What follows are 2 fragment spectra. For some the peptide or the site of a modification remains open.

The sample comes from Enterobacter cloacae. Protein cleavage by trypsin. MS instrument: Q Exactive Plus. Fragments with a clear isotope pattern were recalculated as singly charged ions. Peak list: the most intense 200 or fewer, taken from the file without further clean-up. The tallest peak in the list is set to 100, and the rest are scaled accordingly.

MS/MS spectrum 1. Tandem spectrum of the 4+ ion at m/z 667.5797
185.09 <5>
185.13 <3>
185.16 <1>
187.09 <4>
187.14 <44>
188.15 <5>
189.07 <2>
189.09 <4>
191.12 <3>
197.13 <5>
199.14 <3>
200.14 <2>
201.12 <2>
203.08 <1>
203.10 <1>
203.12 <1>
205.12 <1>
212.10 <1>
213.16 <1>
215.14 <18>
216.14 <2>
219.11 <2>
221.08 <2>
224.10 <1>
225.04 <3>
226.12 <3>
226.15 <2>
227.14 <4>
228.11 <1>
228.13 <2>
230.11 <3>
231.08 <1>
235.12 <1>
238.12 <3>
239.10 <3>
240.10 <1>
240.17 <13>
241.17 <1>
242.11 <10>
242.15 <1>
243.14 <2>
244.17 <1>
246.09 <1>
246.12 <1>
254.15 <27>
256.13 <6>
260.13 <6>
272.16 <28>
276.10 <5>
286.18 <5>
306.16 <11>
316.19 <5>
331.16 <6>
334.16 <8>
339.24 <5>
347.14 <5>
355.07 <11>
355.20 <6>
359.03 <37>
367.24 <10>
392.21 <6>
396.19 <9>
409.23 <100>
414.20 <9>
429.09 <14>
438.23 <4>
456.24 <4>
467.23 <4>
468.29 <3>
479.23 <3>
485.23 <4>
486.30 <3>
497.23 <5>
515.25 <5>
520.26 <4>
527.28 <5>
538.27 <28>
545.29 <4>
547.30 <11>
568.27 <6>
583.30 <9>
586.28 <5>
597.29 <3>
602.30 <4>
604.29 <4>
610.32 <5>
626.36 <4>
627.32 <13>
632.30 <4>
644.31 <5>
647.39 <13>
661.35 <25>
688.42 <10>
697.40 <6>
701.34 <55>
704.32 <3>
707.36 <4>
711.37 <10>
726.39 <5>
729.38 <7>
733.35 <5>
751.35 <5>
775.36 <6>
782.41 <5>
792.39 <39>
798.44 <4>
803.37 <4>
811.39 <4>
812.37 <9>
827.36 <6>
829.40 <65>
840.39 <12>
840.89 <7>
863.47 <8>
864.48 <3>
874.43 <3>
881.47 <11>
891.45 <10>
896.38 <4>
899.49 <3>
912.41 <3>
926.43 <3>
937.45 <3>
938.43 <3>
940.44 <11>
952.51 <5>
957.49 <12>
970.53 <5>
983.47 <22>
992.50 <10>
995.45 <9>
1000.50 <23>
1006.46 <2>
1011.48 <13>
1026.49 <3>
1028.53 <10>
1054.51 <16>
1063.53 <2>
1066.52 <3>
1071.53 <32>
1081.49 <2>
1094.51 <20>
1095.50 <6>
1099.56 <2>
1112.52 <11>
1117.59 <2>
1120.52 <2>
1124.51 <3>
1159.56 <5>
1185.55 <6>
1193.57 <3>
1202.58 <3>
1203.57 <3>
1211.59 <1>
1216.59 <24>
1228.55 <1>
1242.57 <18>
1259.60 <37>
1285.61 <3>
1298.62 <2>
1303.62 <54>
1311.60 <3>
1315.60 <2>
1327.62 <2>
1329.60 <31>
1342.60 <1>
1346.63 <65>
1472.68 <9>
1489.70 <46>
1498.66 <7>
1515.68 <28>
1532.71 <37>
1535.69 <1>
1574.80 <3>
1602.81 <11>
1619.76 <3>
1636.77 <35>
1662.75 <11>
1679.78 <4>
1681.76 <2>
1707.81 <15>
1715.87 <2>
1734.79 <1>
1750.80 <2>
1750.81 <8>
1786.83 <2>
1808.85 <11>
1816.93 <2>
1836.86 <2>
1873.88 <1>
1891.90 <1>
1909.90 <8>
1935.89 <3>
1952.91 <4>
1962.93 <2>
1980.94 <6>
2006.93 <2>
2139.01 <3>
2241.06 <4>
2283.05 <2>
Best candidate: unassigned

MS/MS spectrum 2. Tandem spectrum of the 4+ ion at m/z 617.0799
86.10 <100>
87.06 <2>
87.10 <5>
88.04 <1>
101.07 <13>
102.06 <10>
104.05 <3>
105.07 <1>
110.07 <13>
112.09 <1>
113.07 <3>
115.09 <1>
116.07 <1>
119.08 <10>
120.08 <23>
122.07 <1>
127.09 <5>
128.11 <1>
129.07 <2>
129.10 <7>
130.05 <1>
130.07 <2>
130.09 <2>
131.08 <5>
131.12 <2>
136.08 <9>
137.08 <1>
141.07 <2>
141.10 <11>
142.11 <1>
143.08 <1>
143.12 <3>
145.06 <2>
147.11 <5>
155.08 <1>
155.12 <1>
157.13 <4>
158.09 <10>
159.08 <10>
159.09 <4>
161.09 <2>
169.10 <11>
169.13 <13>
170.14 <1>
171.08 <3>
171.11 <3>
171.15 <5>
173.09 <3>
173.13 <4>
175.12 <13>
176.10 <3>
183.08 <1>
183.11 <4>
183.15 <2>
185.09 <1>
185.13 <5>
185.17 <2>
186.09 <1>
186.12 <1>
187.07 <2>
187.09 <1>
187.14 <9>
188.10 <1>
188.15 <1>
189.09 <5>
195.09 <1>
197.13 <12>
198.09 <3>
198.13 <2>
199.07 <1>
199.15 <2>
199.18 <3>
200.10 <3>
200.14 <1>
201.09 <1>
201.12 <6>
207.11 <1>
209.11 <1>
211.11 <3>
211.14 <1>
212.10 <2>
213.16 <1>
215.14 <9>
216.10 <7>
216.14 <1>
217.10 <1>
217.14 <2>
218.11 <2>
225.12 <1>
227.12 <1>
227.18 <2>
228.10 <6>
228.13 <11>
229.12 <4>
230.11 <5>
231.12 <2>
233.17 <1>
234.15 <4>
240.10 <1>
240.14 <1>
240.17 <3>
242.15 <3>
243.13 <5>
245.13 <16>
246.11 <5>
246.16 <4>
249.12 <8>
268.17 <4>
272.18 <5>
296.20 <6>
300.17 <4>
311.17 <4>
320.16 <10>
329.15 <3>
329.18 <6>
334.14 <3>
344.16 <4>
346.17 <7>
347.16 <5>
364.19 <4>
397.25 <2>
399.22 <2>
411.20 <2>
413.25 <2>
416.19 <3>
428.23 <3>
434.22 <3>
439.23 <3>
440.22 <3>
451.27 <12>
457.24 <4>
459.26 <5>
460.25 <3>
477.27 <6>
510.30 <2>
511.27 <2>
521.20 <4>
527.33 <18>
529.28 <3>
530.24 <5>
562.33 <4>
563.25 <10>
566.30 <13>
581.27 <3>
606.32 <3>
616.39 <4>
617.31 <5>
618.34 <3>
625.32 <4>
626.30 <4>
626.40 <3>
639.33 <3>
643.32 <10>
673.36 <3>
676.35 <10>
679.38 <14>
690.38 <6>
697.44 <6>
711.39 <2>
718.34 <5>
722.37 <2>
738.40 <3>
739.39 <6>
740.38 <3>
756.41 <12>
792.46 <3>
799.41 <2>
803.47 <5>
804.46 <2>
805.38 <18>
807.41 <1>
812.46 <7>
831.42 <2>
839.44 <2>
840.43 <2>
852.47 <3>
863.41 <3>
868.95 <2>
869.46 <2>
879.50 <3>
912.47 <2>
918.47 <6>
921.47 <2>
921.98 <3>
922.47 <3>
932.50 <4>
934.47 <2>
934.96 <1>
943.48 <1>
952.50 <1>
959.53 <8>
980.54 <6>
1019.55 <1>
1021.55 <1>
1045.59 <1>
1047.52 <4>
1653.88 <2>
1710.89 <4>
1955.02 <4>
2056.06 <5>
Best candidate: APVVTIMGHVDHGK[Carbamyl]TSLLDYIR - more likely than not
Peak identities: imm. L/I 86.10; imm. L/I 13C 87.10; imm. D 88.04; imm. M 104.05; imm. H 110.07; imm. R-NH3 112.09; imm. Y 136.08; imm. Y 13C 137.08; a_2 141.10; a_2 13C 142.11; y_1-NH3 158.09; b_2 169.10; y_1 175.12; a_3 240.17; b_3 268.17; internal PVV 296.20; internal PVVT 397.25; y_3 451.27; y_4 566.30; y_5 679.38; y_12-NH3++ 722.37; y_6 792.46; y_14-NH3++ 840.43; y_15-NH3++ 868.95; y_15-NH3++ 13C 869.46; y_7 879.50; y_8 980.54